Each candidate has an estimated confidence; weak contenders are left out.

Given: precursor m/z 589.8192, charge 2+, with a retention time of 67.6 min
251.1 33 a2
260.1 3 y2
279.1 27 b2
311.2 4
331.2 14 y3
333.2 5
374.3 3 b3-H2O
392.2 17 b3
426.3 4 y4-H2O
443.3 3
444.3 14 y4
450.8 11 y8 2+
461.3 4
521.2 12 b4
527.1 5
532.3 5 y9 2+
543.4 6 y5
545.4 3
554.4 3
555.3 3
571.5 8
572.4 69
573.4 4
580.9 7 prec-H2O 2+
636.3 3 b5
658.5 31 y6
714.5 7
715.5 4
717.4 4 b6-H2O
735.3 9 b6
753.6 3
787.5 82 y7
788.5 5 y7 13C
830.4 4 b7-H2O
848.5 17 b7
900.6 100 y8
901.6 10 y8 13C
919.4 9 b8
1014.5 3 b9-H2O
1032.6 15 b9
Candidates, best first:
* DYLEDVIALK | high
Monoisotopic mass: 1177.6231 Da
Precursor mass error: +0.7 ppm
Intensity explained: 78%
Backbone bonds with an ion: 9 of 9
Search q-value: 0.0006
Order not fixed by the main ion series: none

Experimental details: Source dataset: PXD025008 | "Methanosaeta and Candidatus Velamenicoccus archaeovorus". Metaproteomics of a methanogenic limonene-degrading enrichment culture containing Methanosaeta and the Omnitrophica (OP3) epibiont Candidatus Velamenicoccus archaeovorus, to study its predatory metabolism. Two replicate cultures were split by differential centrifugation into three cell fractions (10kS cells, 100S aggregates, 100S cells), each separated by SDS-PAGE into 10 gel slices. Sample conditions: run type: fraction series; organism: Methanosaeta and Candidatus Velamenicoccus archaeovorus (enrichment culture); material: cells; medium: methanogenic medium with limonene as carbon source; fraction: gel slice 10. The sample was digested using trypsin. These are CID spectra acquired on LTQ Orbitrap Velos. Fragments were measured at unit resolution, so match them within 0.5 m/z.